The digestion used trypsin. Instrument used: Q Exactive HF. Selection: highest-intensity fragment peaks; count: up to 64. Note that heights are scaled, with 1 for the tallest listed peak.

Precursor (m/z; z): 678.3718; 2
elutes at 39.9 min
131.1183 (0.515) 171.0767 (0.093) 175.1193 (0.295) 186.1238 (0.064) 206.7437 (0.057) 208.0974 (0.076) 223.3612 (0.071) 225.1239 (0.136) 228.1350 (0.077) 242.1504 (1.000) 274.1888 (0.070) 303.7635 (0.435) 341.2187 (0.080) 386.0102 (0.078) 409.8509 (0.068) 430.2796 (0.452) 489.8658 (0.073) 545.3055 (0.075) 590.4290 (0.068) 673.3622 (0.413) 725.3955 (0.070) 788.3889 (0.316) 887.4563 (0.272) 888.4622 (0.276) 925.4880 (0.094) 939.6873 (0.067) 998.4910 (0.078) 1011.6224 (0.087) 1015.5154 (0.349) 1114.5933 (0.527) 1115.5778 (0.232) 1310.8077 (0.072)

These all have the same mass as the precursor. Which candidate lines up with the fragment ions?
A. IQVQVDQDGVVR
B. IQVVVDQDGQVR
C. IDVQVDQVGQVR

The answer is A. Matched b and y ions per candidate: 11 for A, 6 for B and 2 for C.

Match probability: 99%
Matched peaks: 242.1504 b2, 1114.5933 y10, 430.2796 y4, 673.3622 y6, 1015.5154 y9, 788.3889 y7, 175.1193 y1, 888.4622 y8+i, 887.4563 y8, 225.1239 b2-NH3, 341.2187 b3, 998.4910 y9-NH3, 228.1350 internal-QV, 545.3055 y5, 274.1888 y2